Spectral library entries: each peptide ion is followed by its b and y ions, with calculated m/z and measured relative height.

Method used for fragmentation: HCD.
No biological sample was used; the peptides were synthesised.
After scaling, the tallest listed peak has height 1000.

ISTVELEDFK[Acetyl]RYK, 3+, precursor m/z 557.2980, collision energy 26
(147.11,10) [y1]  (201.12,100) [b2]  (392.23,20) [y5^2]  (466.28,10) [y3]  (514.26,10) [y7^2]
(570.81,70) [y8^2]  (635.33,190) [y9^2]  (684.86,210) [y10^2]  (735.39,650) [y11^2]  (778.90,1000) [y12^2]
(783.45,30) [y5]  (898.48,30) [y6]  (1027.52,20) [y7]  (1140.60,20) [y8]  (1269.65,20) [y9]

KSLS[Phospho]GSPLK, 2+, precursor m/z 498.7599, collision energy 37
(147.11,1000) [y1]  (216.13,118) [b2]  (251.16,59) [y5^2]  (260.20,177) [y2]  (329.22,39) [b3]
(357.25,745) [y3]  (391.20,59) [y7^2]  (501.30,235) [y5]  (640.27,235) [b6]  (868.42,59) [y8]

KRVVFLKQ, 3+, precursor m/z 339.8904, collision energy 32
(147.08,956) [y1]  (275.17,1000) [y2]  (285.20,217) [b2]  (388.26,348) [y3]  (483.34,130) [b4]
(535.32,174) [y4]  (630.41,348) [b5]  (743.49,261) [b6]

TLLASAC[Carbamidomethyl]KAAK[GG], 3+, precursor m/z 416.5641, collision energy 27
(131.08,120) [y1^2]  (215.14,1000) [b2]  (261.16,340) [y1]  (328.22,130) [b3]  (332.19,130) [y2]
(346.18,30) [y5^2]  (381.70,90) [y6^2]  (399.26,20) [b4]  (403.23,100) [y3]  (425.22,270) [y7^2]
(460.73,240) [y8^2]  (517.28,140) [y9^2]  (531.32,120) [y4]  (691.36,330) [y5]  (717.36,10) [b7]
(762.39,220) [y6]  (849.42,560) [y7]  (920.46,220) [y8]

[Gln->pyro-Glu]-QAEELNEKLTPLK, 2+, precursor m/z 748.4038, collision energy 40
(147.11,630) [y1]  (183.08,370) [b2]  (260.20,370) [y2]  (312.12,600) [b3]  (357.25,1000) [y3]
(441.16,500) [b4]  (458.30,260) [y4]  (528.33,10) [y9^2]  (554.25,130) [b5]  (570.28,20) [b10^2]
(571.38,70) [y5]  (668.29,20) [b6]  (699.48,60) [y6]  (797.33,150) [b7]  (828.52,60) [y7]
(942.56,100) [y8]  (1038.51,110) [b9]  (1055.65,30) [y9]  (1139.56,70) [b10]

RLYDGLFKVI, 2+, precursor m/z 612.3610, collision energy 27
(132.10,10) [y1]  (231.17,120) [y2]  (359.27,60) [y3]  (497.28,50) [b8^2]  (506.33,20) [y4]
(546.81,1000) [b9^2]  (548.28,120) [b4]  (605.30,30) [b5]  (676.44,30) [y6]  (718.39,300) [b6]
(865.46,760) [b7]  (993.55,300) [b8]

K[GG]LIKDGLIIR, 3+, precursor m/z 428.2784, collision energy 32
(175.12,270) [y1]  (201.15,40) [y3^2]  (257.69,30) [y4^2]  (288.20,590) [y2]  (299.21,90) [b4^2]
(356.23,60) [b2]  (356.72,50) [b5^2]  (401.29,1000) [y3]  (407.76,400) [y7^2]  (464.30,310) [y8^2]
(469.31,90) [b3]  (514.37,150) [y4]  (520.84,200) [y9^2]  (571.39,530) [y5]  (686.42,870) [y6]
(712.44,150) [b5]  (769.46,40) [b6]  (814.51,440) [y7]  (882.54,30) [b7]  (927.60,240) [y8]
(1040.68,90) [y9]

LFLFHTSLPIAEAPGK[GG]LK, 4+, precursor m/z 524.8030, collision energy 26
(147.11,40) [y1]  (260.20,20) [y2]  (261.16,80) [b2]  (328.71,840) [y5^2]  (364.23,140) [y6^2]
(379.89,30) [y10^3]  (423.73,20) [b7^2]  (464.27,20) [y8^2]  (480.27,50) [b8^2]  (521.31,10) [b4]
(528.80,190) [b9^2]  (559.36,140) [y4]  (569.33,80) [y10^2]  (585.34,160) [b10^2]  (612.68,20) [y16^3]
(613.01,30) [b16^3]  (620.86,230) [b11^2]  (656.41,1000) [y5]  (661.71,30) [y17^3]  (685.38,170) [b12^2]
(727.45,130) [y6]  (846.45,40) [b7]  (856.49,60) [y7]  (927.53,60) [y8]  (959.53,110) [b8]
(1056.59,10) [b9]  (1169.67,50) [b10]  (1240.71,20) [b11]

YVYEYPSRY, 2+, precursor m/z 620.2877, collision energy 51
(263.14,452) [b2]  (338.18,161) [y2]  (425.21,183) [y3]  (489.22,32) [y7^2]  (522.27,1000) [y4]
(685.33,129) [y5]  (814.37,118) [y6]

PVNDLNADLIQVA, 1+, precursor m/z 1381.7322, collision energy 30
(197.13,110) [b2]  (311.17,180) [b3]  (426.20,810) [b4]  (539.28,390) [b5]  (653.33,330) [b6]
(724.36,320) [b7]  (839.39,1000) [b8]  (952.47,510) [b9]  (1065.56,260) [b10]  (1193.62,120) [b11]